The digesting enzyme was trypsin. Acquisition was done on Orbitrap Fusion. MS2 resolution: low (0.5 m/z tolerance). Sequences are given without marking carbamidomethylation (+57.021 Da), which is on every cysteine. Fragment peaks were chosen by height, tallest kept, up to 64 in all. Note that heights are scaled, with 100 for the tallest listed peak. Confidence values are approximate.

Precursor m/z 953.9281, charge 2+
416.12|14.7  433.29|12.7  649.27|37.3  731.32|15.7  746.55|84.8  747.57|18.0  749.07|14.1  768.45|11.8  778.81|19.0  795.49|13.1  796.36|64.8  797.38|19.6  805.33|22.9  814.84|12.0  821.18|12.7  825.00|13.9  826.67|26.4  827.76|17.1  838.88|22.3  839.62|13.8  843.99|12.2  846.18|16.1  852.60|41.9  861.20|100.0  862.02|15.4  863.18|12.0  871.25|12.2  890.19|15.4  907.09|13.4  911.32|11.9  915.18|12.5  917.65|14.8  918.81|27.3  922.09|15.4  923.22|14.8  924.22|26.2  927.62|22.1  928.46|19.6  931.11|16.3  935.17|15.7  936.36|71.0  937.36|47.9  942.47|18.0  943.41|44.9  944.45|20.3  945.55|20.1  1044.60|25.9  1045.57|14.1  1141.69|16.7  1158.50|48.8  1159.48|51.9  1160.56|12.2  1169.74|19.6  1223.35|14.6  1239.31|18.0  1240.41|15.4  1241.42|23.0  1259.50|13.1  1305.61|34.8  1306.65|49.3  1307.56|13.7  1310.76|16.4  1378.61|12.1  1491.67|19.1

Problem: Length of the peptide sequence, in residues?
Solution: Number of residues: 19.

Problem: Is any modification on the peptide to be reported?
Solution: Modifications to report: none.

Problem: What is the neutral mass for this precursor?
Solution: 1905.842 Da. Working: subtract the proton mass 1.00728 from the m/z, then multiply by 2.

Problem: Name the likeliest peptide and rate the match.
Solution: SVGGDDAFNTFFSETGAGK [99%]

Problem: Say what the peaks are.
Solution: 416.12 b5, 433.29 y5, 649.27 y7, 731.32 b8-H2O, 746.55 y14^2, 796.36 y8, 797.38 y8 13C, 861.20 y17^2, 943.41 y9, 944.45 y9 13C, 1044.60 y10, 1045.57 y10 13C, 1158.50 y11, 1241.42 b12-NH3, 1305.61 y12, 1491.67 y14

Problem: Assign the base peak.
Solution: The ion y17^2 accounts for m/z 861.20: the last 17 residues (GGDDAFNTFFSETGAGK), charge 2+.